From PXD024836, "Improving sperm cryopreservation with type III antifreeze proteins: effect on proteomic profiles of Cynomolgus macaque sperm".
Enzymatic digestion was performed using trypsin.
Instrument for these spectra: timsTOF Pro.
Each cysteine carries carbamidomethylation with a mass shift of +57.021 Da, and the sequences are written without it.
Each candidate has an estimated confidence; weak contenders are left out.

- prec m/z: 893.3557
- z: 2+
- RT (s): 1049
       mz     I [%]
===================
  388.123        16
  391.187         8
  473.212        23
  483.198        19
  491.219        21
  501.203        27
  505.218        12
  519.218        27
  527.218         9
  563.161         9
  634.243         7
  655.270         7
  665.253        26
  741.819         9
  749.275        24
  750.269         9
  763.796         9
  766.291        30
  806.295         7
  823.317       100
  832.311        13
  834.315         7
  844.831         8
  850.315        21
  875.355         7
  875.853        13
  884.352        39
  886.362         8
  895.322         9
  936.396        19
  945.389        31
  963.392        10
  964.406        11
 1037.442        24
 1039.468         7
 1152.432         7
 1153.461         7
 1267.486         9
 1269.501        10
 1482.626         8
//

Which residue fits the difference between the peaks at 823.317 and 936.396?
It works out to 113.079, which fits leucine or isoleucine (L/I) (residue mass 113.084).

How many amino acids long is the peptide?
16 residues in total.

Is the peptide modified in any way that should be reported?
No reportable modification.

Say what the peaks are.
505.218 (y4) | 665.253 (y5) | 766.291 (y6) | 823.317 (y7) | 936.396 (y8) | 1037.442 (y9) | 1267.486 (y11) | 519.218 (b5) | 634.243 (b6) | 749.275 (b7) | 850.315 (b8) | 963.392 (b9) | 806.295 (y7-17) | 388.123 (b4-18) | 501.203 (b5-18) | 832.311 (b8-18) | 945.389 (b9-18) | 491.219 (a5) | 884.352 (prec-18^2)

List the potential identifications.
GCSTLDDTIGTCNDEK - very strong, 99%

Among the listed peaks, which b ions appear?
b5, b6, b7, b8 and b9.

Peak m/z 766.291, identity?
The identity of the m/z 766.291 peak is y6: the last 6 residues (TCNDEK), charge 1+.

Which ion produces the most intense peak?
The signal at m/z 823.317 is annotated y7: the last 7 residues (GTCNDEK), charge 1+.

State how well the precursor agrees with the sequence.
Error -12.6 ppm vs. calculated m/z 893.3669.